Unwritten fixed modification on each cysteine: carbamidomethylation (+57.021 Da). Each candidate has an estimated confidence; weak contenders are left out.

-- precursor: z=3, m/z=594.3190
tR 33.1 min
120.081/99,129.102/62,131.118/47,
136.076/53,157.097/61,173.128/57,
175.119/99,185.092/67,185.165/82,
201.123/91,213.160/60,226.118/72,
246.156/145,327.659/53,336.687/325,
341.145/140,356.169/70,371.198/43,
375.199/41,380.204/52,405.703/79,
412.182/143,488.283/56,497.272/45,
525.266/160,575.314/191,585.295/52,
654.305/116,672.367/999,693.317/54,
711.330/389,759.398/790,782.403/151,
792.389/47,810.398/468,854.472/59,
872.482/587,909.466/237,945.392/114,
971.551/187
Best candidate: PQDALEGVVLSPSLEAR - 99%
Mods: none
Elemental formula: C77H129N21O27
Error: -0.8 ppm
Explained intensity: 91%
Source protein: ATPase family AAA domain-containing protein 3A (ATAD3A, Q9NVI7)
Precursor neutral mass: 1779.935 Da
Order not fixed by the main ion series: P1-Q2
Fragment assignments:
120.081/99 "?",129.102/62 "internal-GV-CO",131.118/47 "?",
136.076/53 "?",157.097/61 "internal-GV",173.128/57 "internal-LS-CO",
175.119/99 "y1",185.092/67 "internal-SP",185.165/82 "internal-VL-CO",
201.123/91 "internal-LS",213.160/60 "internal-VL",226.118/72 "b2",
246.156/145 "y2",327.659/53 "?",336.687/325 "y6^2",
341.145/140 "b3",356.169/70 "?",371.198/43 "y7-H2O^2",
375.199/41 "y3",380.204/52 "y7^2",405.703/79 "?",
412.182/143 "b4",488.283/56 "y4",497.272/45 "a5",
525.266/160 "b5",575.314/191 "y5",585.295/52 "?",
654.305/116 "b6",672.367/999 "y6",693.317/54 "b7-H2O",
711.330/389 "b7",759.398/790 "y7",782.403/151 "a8",
792.389/47 "b8-H2O",810.398/468 "b8",854.472/59 "y8-H2O",
872.482/587 "y8",909.466/237 "b9",945.392/114 "?",
971.551/187 "y9"

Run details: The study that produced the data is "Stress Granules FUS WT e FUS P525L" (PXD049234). Sample origin: Homo sapiens. Experimental condition: material: stress granule immunoprecipitate; genotype: FUS wild type; treatment: anti-GFP pull-down (GFP-G3BP1); stress: sodium arsenite 0.5 mM. Enzyme used for proteolysis: trypsin. Instrument: Orbitrap Exploris 480 (fragmentation by HCD).